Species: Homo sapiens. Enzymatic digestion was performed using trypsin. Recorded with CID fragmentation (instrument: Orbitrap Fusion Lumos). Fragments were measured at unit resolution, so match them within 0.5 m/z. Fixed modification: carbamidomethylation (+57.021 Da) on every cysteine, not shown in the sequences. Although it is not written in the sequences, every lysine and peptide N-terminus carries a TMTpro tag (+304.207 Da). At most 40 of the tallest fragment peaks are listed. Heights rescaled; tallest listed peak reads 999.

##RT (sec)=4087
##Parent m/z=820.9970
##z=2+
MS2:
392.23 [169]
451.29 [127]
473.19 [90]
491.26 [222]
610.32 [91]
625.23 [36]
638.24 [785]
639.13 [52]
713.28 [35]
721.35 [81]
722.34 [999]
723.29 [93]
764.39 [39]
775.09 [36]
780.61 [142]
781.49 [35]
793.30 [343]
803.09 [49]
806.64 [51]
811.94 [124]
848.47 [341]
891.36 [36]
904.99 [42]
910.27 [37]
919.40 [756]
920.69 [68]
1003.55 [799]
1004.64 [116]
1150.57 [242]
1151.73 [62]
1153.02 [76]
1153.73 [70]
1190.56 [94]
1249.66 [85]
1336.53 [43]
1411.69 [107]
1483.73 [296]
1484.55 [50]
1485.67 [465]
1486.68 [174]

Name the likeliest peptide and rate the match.
SVFPLAPSSK
Match probability: 0.99

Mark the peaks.
  392.23 b1
  451.29 y1
  473.19 b2-H2O
  491.26 b2
  610.32 a3
  625.23 y3
  638.24 b3
  639.13 b3 iso1
  722.34 y4
  723.29 y4 iso1
  793.30 y5
  811.94 prec-H2O++
  848.47 b5
  919.40 b6
  1003.55 y7
  1004.64 y7 iso1
  1150.57 y8
  1151.73 y8 iso1
  1190.56 b9
  1249.66 y9

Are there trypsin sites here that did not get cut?
No, none.

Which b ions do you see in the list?
b1, b2, b3, b5, b6 and b9.

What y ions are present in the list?
y1, y3, y4, y5, y7, y8 and y9.